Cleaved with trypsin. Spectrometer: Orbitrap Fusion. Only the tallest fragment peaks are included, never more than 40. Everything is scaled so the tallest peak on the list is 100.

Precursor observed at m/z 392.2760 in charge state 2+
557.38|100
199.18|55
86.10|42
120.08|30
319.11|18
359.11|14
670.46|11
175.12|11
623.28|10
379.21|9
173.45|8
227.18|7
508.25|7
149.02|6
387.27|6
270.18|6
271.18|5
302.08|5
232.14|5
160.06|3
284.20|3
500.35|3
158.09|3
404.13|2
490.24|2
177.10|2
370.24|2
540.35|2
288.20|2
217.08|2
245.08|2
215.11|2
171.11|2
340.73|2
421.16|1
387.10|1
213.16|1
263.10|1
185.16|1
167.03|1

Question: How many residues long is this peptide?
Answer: The peptide is 7 residues long.

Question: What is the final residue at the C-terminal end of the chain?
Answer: That is arginine (R).

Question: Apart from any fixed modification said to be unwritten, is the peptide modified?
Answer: No, none.

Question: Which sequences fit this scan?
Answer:
  LIGLVIR, near certain, 99%

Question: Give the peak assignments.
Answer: 86.10: imm. L/I | 158.09: y1-NH3 | 171.11: int IG | 175.12: y1 | 185.16: int LV-CO | 199.18: a2 | 213.16: int LV | 227.18: b2 | 270.18: int GLV | 271.18: y2-NH3 | 284.20: b3 | 288.20: y2 | 370.24: y3-NH3 | 387.27: y3 | 500.35: y4 | 540.35: y5-NH3 | 557.38: y5 | 670.46: y6

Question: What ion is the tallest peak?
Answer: For m/z 557.38, the assignment is y5: the last 5 residues (GLVIR), charge 1+.

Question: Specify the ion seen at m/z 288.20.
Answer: The peak at m/z 288.20 is the ion y2, which here means the last 2 residues (IR), charge 1+.

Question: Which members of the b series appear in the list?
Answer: b2 and b3.